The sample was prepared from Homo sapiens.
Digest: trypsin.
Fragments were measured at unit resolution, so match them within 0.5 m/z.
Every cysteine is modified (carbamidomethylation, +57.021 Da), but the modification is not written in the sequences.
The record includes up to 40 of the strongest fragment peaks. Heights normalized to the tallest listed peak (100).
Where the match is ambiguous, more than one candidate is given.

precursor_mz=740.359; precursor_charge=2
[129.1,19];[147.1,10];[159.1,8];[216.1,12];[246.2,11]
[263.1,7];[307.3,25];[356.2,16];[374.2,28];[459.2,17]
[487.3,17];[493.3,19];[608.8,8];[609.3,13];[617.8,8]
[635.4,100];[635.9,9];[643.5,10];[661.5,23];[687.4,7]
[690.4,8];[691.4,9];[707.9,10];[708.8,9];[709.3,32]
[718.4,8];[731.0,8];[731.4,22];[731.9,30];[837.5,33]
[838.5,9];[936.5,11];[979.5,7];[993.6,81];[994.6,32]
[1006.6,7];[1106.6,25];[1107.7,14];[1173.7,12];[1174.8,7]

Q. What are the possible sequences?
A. TGSQIGVKSEGECK 99%

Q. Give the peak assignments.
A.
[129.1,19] none;[147.1,10] y1;[159.1,8] b2;[216.1,12] none;[246.2,11] b3
[263.1,7] none;[307.3,25] y2;[356.2,16] b4-H2O;[374.2,28] b4;[459.2,17] a5
[487.3,17] b5;[493.3,19] y4;[608.8,8] y11-H2O²⁺;[609.3,13] none;[617.8,8] y11²⁺
[635.4,100] none;[635.9,9] none;[643.5,10] b7;[661.5,23] y12²⁺;[687.4,7] none
[690.4,8] none;[691.4,9] y6-H2O;[707.9,10] none;[708.8,9] none;[709.3,32] y6
[718.4,8] none;[731.0,8] none;[731.4,22] precursor-H2O²⁺;[731.9,30] none;[837.5,33] y7
[838.5,9] y7 isotope;[936.5,11] y8;[979.5,7] none;[993.6,81] y9;[994.6,32] y9 isotope
[1006.6,7] none;[1106.6,25] y10;[1107.7,14] y10 isotope;[1173.7,12] b12;[1174.8,7] b12 isotope

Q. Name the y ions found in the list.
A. y1, y2, y4, y6, y7, y8, y9, y10, y11 and y12.

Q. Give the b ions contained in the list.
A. b2, b3, b4, b5, b7 and b12.

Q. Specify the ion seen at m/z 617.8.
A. The peak at m/z 617.8 belongs to y11²⁺, i.e. the last 11 residues (QIGVKSEGECK), charge 2+.

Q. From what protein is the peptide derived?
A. Serine protease inhibitor Kazal-type 5 (SPINK5, Q9NQ38), residues 139 to 152.